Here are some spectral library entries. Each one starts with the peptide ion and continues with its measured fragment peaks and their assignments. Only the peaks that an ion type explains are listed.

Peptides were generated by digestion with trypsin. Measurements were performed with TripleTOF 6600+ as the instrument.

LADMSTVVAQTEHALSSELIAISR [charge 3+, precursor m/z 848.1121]
[110.069,22] H immonium
[185.126,22] b2+
[262.152,44] y2+
[300.155,56] b3+
[672.448,39] y6+
[700.336,22] b7-H2O+
[827.957,33] y15++
[863.454,67] y16++
[888.503,22] y8+
[912.986,33] y17++
[962.518,33] y18++
[975.529,33] y9+
[1013.054,89] y19++
[1048.053,22] y20-NH3++
[1056.581,100] y20++
[1179.606,89] y22++
[1296.727,33] y12+
Estimated probability: 99%

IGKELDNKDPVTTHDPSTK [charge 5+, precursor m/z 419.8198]
[129.102,62] y1-H2O+
[130.085,15] y1-NH3+
[143.118,24] a2+
[147.114,13] y1+
[171.111,8] b2+
[342.669,21] y6++
[414.237,8] y4-H2O+
[428.253,8] b4+
[432.244,100] y4+
[498.264,17] b9-H2O++
[507.271,23] b9++
[547.274,20] y5+
[651.309,20] internal-PVTTHD
[684.330,23] y6+
[785.387,14] y7+
[886.424,87] y8+
[991.505,29] y18++
[1082.548,39] y10+
[1110.589,31] b10+
[1439.723,25] y13+
Estimated probability: 98%

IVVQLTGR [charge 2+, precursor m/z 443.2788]
[185.164,35] a2+
[213.161,28] b2+
[232.139,6] y2+
[312.228,5] b3+
[333.194,6] y3+
[337.204,15] y6++
[386.739,4] y7++
[440.282,4] b4+
[446.272,14] y4+
[553.370,4] b5+
[557.298,4] y5-NH3+
[574.331,25] y5+
[656.377,2] y6-NH3+
[673.399,100] y6+
[755.437,2] y7-NH3+
[772.458,9] y7+
[885.546,17] prec+
Estimated probability: 99%